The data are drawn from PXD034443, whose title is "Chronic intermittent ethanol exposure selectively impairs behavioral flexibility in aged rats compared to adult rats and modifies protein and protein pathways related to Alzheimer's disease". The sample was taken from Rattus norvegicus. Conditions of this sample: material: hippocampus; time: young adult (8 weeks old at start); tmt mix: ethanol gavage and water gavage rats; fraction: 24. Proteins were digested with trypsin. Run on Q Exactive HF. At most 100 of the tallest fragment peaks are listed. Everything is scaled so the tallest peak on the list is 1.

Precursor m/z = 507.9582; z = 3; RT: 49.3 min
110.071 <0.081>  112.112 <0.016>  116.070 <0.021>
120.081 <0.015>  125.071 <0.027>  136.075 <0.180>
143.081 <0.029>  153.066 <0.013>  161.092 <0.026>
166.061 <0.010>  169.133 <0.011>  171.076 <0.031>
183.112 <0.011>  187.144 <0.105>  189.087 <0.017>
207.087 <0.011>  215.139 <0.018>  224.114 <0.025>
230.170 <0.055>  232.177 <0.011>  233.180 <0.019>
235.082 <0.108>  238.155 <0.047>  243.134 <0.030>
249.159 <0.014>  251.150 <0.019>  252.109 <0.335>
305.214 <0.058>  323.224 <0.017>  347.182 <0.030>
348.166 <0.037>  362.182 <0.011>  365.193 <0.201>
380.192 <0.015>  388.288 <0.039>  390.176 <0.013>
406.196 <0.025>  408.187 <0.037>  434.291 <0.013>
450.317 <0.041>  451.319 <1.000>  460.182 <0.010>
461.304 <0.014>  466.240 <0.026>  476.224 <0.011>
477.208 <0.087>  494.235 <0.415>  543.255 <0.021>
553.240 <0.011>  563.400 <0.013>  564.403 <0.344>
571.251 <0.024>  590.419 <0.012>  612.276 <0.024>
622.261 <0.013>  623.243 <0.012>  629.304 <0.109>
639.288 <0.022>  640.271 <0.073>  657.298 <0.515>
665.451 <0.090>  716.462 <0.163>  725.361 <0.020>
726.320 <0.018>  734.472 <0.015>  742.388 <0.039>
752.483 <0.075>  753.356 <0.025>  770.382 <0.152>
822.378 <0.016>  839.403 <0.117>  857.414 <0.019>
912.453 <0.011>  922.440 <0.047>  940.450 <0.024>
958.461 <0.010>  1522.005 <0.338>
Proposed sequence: NHLEYLSTLK[+304.2071] 99%
Modifications: a TMTpro tag on K10 | Chemical formula: C63[13C]7H113N15[15N]2O20 | Calculated mass: 1520.8523 Da | Precursor mass error: +0.3 ppm | Protein match: Amino acid transporter heavy chain SLC3A2 (Slc3a2, Q794F9) | Position in protein: 139-148 | Precursor neutral mass: 1520.853 Da | Order not shown by the fragments: N1-H2
Peak assignments: 110.071 (immonium H) | 136.075 (immonium Y) | 161.092 (int ST-CO) | 171.076 (int ST-H2O) | 187.144 (int TL-CO) | 189.087 (int ST) | 215.139 (int TL) | 224.114 (a(2)) | 235.082 (b(2)-NH3) | 243.134 (int LE) | 251.150 (int HL) | 252.109 (b(2)) | 305.214 (intact tag) | 347.182 (b(3)-H2O) | 348.166 (b(3)-NH3) | 362.182 (int HLE-H2O) | 365.193 (b(3)) | 380.192 (int HLE) | 406.196 (int LEY) | 434.291 (y(1)-NH3) | 451.319 (y(1)) | 466.240 (a(4)) | 476.224 (b(4)-H2O) | 477.208 (b(4)-NH3) | 494.235 (b(4)) | 543.255 (int HLEY) | 564.403 (y(2)) | 629.304 (a(5)) | 639.288 (b(5)-H2O) | 640.271 (b(5)-NH3) | 657.298 (b(5)) | 665.451 (y(3)) | 734.472 (y(4)-H2O) | 742.388 (a(6)) | 752.483 (y(4)) | 753.356 (b(6)-NH3) | 770.382 (b(6)) | 839.403 (b(7)-H2O) | 857.414 (b(7)) | 940.450 (b(8)-H2O) | 958.461 (b(8))